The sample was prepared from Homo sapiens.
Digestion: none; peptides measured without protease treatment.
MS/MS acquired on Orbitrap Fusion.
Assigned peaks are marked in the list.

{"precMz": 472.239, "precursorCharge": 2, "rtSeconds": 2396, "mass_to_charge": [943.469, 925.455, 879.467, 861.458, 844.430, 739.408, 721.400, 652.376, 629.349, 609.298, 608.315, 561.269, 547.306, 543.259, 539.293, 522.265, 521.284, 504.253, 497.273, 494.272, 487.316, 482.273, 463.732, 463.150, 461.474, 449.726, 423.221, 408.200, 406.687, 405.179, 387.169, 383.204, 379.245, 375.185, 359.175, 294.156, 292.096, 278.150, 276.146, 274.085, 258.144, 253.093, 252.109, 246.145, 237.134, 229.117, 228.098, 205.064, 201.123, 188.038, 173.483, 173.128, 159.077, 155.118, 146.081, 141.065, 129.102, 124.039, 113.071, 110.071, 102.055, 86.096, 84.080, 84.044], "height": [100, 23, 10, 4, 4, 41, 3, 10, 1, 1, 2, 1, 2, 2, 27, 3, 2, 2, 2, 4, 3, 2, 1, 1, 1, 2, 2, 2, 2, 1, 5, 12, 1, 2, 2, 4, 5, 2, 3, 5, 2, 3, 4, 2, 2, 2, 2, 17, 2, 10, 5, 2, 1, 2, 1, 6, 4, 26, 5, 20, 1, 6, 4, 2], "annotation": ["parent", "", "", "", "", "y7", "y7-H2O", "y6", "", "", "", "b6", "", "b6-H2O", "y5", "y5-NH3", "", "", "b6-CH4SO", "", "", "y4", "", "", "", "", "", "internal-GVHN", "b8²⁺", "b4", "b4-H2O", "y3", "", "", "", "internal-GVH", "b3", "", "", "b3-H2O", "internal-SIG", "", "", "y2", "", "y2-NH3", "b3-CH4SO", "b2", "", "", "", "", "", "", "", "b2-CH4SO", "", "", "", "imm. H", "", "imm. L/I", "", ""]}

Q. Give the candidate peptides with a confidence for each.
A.
1) GM[Oxidation]SIGVHNI 99%

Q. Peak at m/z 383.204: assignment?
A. m/z 383.204 corresponds to y3, i.e. the last 3 residues (HNI), charge 1+.

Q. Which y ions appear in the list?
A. y2, y3, y4, y5, y6 and y7.

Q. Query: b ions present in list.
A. b2, b3, b4, b6 and b8.